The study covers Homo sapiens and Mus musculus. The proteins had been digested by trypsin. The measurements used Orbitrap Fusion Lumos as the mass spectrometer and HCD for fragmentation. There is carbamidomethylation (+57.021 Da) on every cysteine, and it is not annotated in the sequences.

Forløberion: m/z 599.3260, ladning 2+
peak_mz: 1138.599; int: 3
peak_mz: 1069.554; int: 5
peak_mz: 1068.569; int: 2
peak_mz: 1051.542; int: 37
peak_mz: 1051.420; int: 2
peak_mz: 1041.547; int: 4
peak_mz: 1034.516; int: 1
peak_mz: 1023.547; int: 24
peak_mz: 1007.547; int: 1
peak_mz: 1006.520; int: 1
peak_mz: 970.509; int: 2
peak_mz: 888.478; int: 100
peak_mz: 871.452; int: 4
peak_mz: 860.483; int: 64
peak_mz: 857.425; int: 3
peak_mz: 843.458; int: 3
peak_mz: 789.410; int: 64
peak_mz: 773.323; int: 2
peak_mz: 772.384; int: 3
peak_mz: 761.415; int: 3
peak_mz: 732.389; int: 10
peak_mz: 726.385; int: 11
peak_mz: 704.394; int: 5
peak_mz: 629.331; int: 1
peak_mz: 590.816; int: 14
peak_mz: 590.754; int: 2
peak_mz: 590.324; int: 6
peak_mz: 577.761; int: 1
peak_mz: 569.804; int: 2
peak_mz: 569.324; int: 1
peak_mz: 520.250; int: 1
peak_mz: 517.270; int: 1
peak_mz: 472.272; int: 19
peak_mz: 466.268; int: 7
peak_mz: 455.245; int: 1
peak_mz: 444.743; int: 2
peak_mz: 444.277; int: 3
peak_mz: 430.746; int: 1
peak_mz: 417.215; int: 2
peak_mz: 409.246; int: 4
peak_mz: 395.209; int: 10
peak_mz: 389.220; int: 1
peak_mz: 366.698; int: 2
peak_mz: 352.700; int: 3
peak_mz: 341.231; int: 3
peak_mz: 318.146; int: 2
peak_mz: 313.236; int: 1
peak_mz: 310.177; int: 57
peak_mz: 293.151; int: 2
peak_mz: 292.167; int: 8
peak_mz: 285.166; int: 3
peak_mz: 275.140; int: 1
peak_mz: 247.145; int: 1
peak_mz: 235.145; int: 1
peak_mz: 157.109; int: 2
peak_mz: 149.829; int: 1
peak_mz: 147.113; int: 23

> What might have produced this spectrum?
RAIMPYGVYK (almost certain)

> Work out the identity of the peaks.
147.113: y1, 310.177: y2, 409.246: y3, 466.268: y4, 629.331: y5, 726.385: y6, 857.425: y7, 970.509: y8, 1041.547: y9, 341.231: b3, 472.272: b4, 569.324: b5, 285.166: b5++, 732.389: b6, 366.698: b6++, 789.410: b7, 395.209: b7++, 888.478: b8, 444.743: b8++, 1051.542: b9, 292.167: y2-H2O, 293.151: y2-NH3, 455.245: b4-NH3, 772.384: b7-NH3, 871.452: b8-NH3, 1034.516: b9-NH3, 517.270: b9-H2O++, 313.236: a3, 444.277: a4, 704.394: a6, 761.415: a7, 860.483: a8, 1023.547: a9, 590.324: precursor-H2O++, 590.816: precursor-NH3++, 318.146: int PYG, 417.215: int PYGV

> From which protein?
Arginyl-tRNA--protein transferase 1 (ATE1, O95260, Homo sapiens), residues 477 to 486.

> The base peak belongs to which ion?
The peak at m/z 888.478 is the ion b8, which here means the first 8 residues (RAIMPYGV), charge 1+.

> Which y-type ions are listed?
y1, y2, y3, y4, y5, y6, y7, y8 and y9.

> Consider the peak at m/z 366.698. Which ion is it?
m/z 366.698 is due to b6++, that is, the first 6 residues (RAIMPY), charge 2+.